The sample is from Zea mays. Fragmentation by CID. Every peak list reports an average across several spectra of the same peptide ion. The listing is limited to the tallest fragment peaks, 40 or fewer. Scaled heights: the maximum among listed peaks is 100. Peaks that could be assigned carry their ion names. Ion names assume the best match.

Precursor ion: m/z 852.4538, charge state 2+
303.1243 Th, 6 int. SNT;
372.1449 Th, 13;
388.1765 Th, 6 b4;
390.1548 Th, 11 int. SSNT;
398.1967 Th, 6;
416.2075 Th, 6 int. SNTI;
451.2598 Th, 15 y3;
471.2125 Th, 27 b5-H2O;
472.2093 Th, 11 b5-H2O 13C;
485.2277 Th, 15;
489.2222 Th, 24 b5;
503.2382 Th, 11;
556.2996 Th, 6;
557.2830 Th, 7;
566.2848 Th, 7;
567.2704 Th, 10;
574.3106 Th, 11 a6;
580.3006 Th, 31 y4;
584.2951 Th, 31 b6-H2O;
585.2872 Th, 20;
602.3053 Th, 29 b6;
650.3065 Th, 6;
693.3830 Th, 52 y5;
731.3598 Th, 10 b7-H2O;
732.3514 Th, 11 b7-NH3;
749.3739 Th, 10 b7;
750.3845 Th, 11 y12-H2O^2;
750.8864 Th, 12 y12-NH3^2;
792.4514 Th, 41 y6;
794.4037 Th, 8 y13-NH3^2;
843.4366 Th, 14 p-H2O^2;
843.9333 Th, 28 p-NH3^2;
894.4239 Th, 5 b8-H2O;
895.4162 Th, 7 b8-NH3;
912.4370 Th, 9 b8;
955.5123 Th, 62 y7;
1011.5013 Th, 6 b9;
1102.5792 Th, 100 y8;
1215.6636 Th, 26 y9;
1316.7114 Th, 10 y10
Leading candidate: VSSNTIFYVLEYLR [99%]
Mods: none | Chemical formula: C80H122N18O23 | Order taken from the database: V1-N4, Y12-R14